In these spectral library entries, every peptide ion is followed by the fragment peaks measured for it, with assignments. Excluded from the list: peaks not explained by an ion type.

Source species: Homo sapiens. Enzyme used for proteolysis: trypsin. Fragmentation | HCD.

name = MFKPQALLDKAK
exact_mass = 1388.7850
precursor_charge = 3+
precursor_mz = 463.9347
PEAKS
x=120.081 y=211 (imm. F)
x=129.102 y=999 (y1-H2O)
x=130.086 y=78 (y1-NH3)
x=147.112 y=124 (y1)
x=218.150 y=92 (y2)
x=226.118 y=147 (internal PQ)
x=244.129 y=55 (internal DK)
x=251.121 y=170 (a2)
x=276.170 y=97 (internal FK)
x=297.155 y=96 (internal PQA)
x=342.202 y=24 (internal LLD)
x=343.670 y=27 (b6-NH3(2+))
x=346.244 y=116 (y3)
x=410.239 y=82 (internal PQAL)
x=461.271 y=122 (y4)
x=492.297 y=338 (y9(2+))
x=523.324 y=37 (internal PQALL)
x=556.344 y=149 (y10(2+))
x=574.355 y=228 (y5)
x=629.878 y=85 (y11(2+))
x=638.351 y=47 (internal PQALLD)
x=687.438 y=100 (y6)
x=703.357 y=76 (b6)
x=758.475 y=142 (y7)
x=816.442 y=22 (b7)
x=869.508 y=29 (y8-NH3)
x=886.532 y=44 (y8)
x=965.577 y=28 (y9-H2O)
x=983.586 y=398 (y9)
Assignment confidence: 99%

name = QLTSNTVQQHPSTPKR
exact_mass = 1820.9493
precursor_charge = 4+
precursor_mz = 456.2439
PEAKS
x=110.071 y=488 (imm. H)
x=175.119 y=408 (y1)
x=214.155 y=159 (a2)
x=216.098 y=76 (internal NT)
x=257.124 y=75 (internal QQ)
x=326.171 y=75 (b3-NH3)
x=394.184 y=77 (internal QQH)
x=526.262 y=157 (b5-H2O)
x=530.785 y=304 (y9-H2O(2+))
x=531.280 y=448 (y9-NH3(2+))
x=539.791 y=189 (y9(2+))
x=589.325 y=220 (y10(2+))
x=627.310 y=162 (b6-H2O)
x=639.849 y=105 (y11(2+))
x=685.398 y=999 (y6)
x=731.870 y=29 (y13-NH3(2+))
x=822.458 y=222 (y7)
x=950.520 y=45 (y8)
x=1078.571 y=26 (y9)
Assignment confidence: 99%

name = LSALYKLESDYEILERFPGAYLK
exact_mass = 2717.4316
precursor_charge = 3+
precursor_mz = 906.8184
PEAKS
x=120.080 y=531 (imm. F)
x=129.102 y=999 (y1-H2O)
x=130.086 y=312 (y1-NH3)
x=136.075 y=887 (imm. Y)
x=147.112 y=520 (y1)
x=201.123 y=254 (b2)
x=254.149 y=559 (b3-H2O)
x=260.196 y=259 (y2)
x=272.159 y=383 (b3)
x=292.165 y=183 (internal YK)
x=357.249 y=174 (a4)
x=385.243 y=180 (b4)
x=389.180 y=58 (internal PGAY)
x=423.258 y=100 (y3)
x=435.223 y=119 (internal SALY)
x=476.275 y=39 (y8(2+))
x=520.311 y=82 (a5)
x=548.309 y=85 (b5)
x=648.370 y=169 (y6)
x=653.875 y=72 (y11(2+))
x=676.401 y=55 (b6)
x=789.488 y=107 (b7)
x=799.928 y=150 (y13(2+))
x=800.434 y=161 (y13(2+) M+1)
x=869.117 y=99 (y22(3+))
x=869.457 y=211 (y22(3+) M+1)
x=965.481 y=337 (y16(2+))
x=1022.023 y=527 (y17(2+))
x=1080.584 y=157 (y9)
x=1086.069 y=434 (y18(2+))
x=1148.595 y=144 (b20(2+))
x=1167.600 y=333 (y19(2+))
x=1168.103 y=524 (y19(2+) M+1)
x=1224.138 y=61 (y20(2+))
x=1230.129 y=163 (b21(2+))
x=1306.746 y=65 (y11)
x=1412.689 y=51 (b12)
x=1435.789 y=52 (y12)
x=1525.766 y=51 (b13)
x=1598.860 y=41 (y13)
x=1911.928 y=41 (y16-H2O)
Assignment confidence: 99%

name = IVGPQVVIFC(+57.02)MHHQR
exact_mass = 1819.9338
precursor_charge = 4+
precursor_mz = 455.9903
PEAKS
x=120.081 y=986 (imm. F)
x=175.119 y=626 (y1)
x=185.165 y=601 (a2)
x=303.177 y=300 (y2)
x=308.106 y=129 (internal FC(+57.02))
x=325.186 y=135 (internal PQV)
x=382.208 y=204 (internal VGPQ)
x=434.686 y=397 (y6(2+))
x=440.236 y=431 (y3)
x=495.292 y=336 (b5)
x=508.221 y=999 (y7(2+))
x=564.762 y=688 (y8(2+))
x=577.292 y=416 (y4)
x=614.296 y=295 (y9(2+))
x=708.335 y=367 (y5)
x=868.365 y=443 (y6)
x=998.403 y=43 (y7-NH3)
x=1015.433 y=463 (y7)
x=1128.517 y=83 (y8)
x=1227.591 y=36 (y9)
Assignment confidence: 99%

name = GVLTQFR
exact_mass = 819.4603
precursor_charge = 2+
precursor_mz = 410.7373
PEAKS
x=120.081 y=329 (imm. F)
x=129.102 y=999 (a2)
x=175.119 y=787 (y1)
x=322.187 y=54 (y2)
x=450.245 y=95 (y3)
x=551.293 y=239 (y4)
x=664.378 y=176 (y5)
Assignment confidence: 99%